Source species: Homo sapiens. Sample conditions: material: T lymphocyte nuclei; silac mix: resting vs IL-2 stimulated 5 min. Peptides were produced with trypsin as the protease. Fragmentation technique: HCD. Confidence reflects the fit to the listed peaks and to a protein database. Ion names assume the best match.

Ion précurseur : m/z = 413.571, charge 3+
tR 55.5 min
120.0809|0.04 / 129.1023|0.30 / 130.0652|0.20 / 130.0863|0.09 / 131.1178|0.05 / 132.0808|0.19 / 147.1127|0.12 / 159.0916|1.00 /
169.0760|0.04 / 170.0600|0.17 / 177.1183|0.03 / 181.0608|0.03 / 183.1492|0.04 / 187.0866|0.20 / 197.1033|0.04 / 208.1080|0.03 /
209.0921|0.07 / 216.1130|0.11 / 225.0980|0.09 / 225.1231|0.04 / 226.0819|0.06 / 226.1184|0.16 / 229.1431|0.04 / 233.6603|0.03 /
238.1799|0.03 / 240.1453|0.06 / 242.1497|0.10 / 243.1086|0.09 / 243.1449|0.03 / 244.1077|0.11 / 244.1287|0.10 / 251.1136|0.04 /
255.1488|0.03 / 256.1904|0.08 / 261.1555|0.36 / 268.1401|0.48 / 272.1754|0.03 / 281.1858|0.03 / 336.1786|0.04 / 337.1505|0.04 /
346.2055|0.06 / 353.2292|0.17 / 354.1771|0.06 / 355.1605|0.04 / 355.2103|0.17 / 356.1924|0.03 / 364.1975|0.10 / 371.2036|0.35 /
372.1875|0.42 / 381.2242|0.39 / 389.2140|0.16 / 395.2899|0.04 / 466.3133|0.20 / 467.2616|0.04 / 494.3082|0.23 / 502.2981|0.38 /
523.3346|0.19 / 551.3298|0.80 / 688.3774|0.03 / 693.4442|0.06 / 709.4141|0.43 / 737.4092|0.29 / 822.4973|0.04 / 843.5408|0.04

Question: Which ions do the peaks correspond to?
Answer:
129.1023 → y1-H2O
130.0863 → y1-NH3
147.1127 → y1
159.0916 → Imm-W
216.1130 → int. GW-CO
240.1453 → a2
242.1497 → int. IQ
243.1086 → int. QN
243.1449 → y2-H2O
244.1077 → int. GW
244.1287 → y2-NH3
251.1136 → b2-NH3
261.1555 → y2
268.1401 → b2
336.1786 → y5-NH3(2+)
353.2292 → a3
356.1924 → int. IQN
364.1975 → b3-NH3
371.2036 → y3-H2O
372.1875 → y3-NH3
381.2242 → b3
389.2140 → y3
466.3133 → a4
494.3082 → b4
502.2981 → y4
523.3346 → a5
551.3298 → b5
688.3774 → y5
709.4141 → a6
737.4092 → b6

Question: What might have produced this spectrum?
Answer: [Gln->pyro-Glu]-QRLLGWIQNK (confidence 99%)

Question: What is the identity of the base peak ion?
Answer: mz=159.0916; ion=Imm-W; description=the immonium ion of tryptophan

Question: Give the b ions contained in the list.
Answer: b2, b3, b4, b5 and b6.